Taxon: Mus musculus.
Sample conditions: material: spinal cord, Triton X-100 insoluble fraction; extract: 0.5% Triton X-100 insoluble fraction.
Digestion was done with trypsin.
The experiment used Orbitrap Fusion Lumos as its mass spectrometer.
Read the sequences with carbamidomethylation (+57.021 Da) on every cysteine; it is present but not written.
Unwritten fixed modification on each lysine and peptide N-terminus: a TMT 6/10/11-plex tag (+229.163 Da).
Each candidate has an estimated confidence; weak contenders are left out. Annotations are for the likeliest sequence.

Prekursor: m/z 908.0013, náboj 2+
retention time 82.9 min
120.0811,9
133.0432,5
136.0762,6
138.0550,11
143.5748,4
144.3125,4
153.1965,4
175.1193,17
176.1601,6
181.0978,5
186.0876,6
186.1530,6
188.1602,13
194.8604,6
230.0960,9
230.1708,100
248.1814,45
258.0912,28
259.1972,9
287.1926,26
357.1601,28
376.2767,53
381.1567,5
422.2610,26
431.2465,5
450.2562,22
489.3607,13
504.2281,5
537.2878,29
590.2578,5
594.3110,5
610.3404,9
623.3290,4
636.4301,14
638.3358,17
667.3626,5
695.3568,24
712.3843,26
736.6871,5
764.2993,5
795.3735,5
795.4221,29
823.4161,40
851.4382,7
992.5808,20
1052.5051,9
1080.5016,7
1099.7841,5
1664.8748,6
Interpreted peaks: 376.28 y1 +K, 489.36 y2 +I, 636.43 y3 +F, 992.58 y6 +PCV, 287.19 b1 +G, 450.26 b2 +Y, 537.29 b3 +S, 638.34 b4 +T, 695.36 b5 +G, 823.42 b6 +Q, 1080.50 b8 +PC, 259.20 a1, 422.26 a2, 610.34 a4, 667.36 a5, 795.42 a6, 1052.51 a8, 186.09 GQ internal, 230.10 PC-CO internal, 258.09 PC internal, 357.16 PCV internal, 504.23 PCVF internal, 120.08 immonium F, 133.04 immonium C(cam), 136.08 immonium Y, 230.17 whole tag
Sequence: GYSTGQPCVFIK (prob. 0.99)
Modified residues: only the fixed ones
Formula: C77[13C]8H133N17[15N]2O22S
Calculated monoisotopic mass: 1813.9802 Da
Error: +4.3 ppm
Matched intensity: 73%
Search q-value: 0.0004
Order not fixed by the main ion series: P7-C8